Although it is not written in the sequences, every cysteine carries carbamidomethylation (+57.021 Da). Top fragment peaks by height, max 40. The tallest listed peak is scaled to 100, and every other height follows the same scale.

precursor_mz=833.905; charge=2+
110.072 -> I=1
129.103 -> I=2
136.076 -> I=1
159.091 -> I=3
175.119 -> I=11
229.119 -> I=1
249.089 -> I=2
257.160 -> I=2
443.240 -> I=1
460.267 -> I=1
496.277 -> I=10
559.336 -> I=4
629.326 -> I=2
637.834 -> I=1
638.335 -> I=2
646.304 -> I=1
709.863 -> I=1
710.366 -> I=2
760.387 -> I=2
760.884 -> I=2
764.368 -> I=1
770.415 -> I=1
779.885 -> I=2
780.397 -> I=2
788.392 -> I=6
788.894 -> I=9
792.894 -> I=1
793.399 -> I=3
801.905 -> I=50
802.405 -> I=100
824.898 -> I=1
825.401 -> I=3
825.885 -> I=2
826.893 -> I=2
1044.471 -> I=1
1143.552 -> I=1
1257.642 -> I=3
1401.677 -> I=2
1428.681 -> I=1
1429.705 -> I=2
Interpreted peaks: 159.09 [W immonium], 175.12 [y1], 249.09 [b2], 257.16 [y2-NH3], 443.24 [y3-NH3], 460.27 [y3], 496.28 [y7 2+], 559.34 [y4], 629.33 [y10-NH3 2+], 637.83 [y10 2+], 638.34 [y10 2+ iso1], 709.86 [y12 2+], 710.37 [y12 2+ iso1], 760.39 [y13 2+], 760.88 [y13 2+ iso1], 801.91 [precursor-CH4SO 2+], 824.90 [precursor-H2O 2+], 1044.47 [b10-CH4SO], 1257.64 [y10-NH3]
Best candidate: M(+15.99)TGSPADRFEVWVR, probability 0.99
PTMs: oxidation on M1 | Formula: C73H111N21O22S | Calculated mass: 1665.7933 Da | Matched intensity: 41% | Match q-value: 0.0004 | Organism: Mus musculus

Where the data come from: The sample material stems from Mus musculus. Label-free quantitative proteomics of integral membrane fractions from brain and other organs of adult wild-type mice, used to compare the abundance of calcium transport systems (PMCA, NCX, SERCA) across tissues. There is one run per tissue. Recorded for this sample: genotype: wild type; material: kidney; extract: integral membrane fraction (carbonate-extracted); time: adult. Proteins were subjected to digestion with trypsin.